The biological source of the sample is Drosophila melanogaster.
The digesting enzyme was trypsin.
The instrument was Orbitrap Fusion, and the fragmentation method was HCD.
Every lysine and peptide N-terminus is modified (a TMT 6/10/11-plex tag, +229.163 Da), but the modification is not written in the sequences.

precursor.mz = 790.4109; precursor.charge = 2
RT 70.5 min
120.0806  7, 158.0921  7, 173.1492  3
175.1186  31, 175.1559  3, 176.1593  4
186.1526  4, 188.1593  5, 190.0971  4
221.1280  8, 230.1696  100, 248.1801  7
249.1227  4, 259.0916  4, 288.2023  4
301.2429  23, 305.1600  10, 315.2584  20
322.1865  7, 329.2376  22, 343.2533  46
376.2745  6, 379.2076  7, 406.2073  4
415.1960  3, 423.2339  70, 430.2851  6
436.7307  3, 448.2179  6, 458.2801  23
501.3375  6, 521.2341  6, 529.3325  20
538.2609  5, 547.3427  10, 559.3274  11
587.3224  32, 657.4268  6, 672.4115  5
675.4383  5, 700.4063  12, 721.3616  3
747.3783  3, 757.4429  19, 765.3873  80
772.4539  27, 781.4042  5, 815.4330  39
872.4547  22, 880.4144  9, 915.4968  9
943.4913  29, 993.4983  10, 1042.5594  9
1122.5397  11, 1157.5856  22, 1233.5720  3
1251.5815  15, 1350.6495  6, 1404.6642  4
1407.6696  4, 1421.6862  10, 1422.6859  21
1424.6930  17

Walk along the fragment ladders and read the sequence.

The neutral mass calculated from the precursor m/z 790.4109 and charge 2+ is 1578.807 Da.

Stepping through the y ions from the C-terminus, beginning from water plus a proton (19.018):
y1 175.1186: +156.1008 = R
y2 322.1865: +147.0679 = F
y3 423.2339: +101.0474 = T
y4 538.2609: +115.0270 = D
y? 765.3873: +227.1264 = a mass that would fit A + R, or L/I + N, or Q + V
y? 880.4144: +115.0271 = D
y? 993.4983: +113.0839 = L/I
y? 1122.5397: +129.0414 = E
y? 1251.5815: +129.0418 = E
Final y -> MH+: 328.23 = V with the terminal +229.16

With a proton (1.007) as the starting point, the b ladder from the N-terminus reads:
b1 329.2376: +328.2303 = V with the terminal +229.16
b2 458.2801: +129.0425 = E
b3 587.3224: +129.0423 = E
b4 700.4063: +113.0839 = L/I
b5 815.4330: +115.0267 = D
b6 872.4547: +57.0217 = G
b7 943.4913: +71.0366 = A
b8 1042.5594: +99.0681 = V
b9 1157.5856: +115.0262 = D
End of the b ladder to MH+ - H2O: 404.22 = residues left unassigned

Peptide match VEEIDGAVDTFR; calc. mass 1578.809 Da. These steps cannot tell L from I.

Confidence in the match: 0.99
Explained peaks: 120.0806 imm F, 158.0921 y1-NH3, 175.1186 y1, 221.1280 internal-TF-CO, 230.1696 intact tag, 249.1227 internal-TF, 259.0916 internal-EE, 301.2429 a1, 305.1600 y2-NH3, 322.1865 y2, 329.2376 b1, 406.2073 y3-NH3, 423.2339 y3, 430.2851 a2, 458.2801 b2, 521.2341 y4-NH3, 538.2609 y4, 559.3274 a3, 587.3224 b3, 672.4115 a4, 700.4063 b4, 747.3783 y7-H2O, 765.3873 y7, 781.4042 precursor-H2O++, 815.4330 b5, 872.4547 b6, 880.4144 y8, 915.4968 a7, 943.4913 b7, 993.4983 y9, 1042.5594 b8, 1122.5397 y10, 1157.5856 b9, 1233.5720 y11-H2O, 1251.5815 y11